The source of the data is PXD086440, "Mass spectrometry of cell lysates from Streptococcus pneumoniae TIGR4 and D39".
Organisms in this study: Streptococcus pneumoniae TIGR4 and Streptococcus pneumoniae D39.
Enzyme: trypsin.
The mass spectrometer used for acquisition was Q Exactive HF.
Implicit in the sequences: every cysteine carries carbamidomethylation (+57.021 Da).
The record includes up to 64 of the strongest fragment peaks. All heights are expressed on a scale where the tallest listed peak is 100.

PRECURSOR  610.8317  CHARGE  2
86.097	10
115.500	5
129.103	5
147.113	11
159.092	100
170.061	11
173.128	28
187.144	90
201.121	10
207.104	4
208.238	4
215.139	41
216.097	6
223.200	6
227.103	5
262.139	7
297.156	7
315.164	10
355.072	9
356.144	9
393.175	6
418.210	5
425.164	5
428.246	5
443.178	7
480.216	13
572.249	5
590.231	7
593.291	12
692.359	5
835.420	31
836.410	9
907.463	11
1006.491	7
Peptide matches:
#1 TLVNTVLSMDK (confidence 99%)
Intensity explained: 47%; Bond coverage: 9 of 10; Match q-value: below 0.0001; From protein: PTS system mannose-specific EIIAB component (manL, A0A0H2ZLY8); Protein positions: 280-290; Residues the ladder does not order: T1-L2
Fragment annotation:
imm L/I 86.097
y1-H2O 129.103
y1 147.113
a2 187.144
b2 215.139
int. NT 216.097
y2 262.139
y5++ 297.156
int. VNT 315.164
y3 393.175
b4 428.246
y4 480.216
y5 593.291
y6 692.359
y8 907.463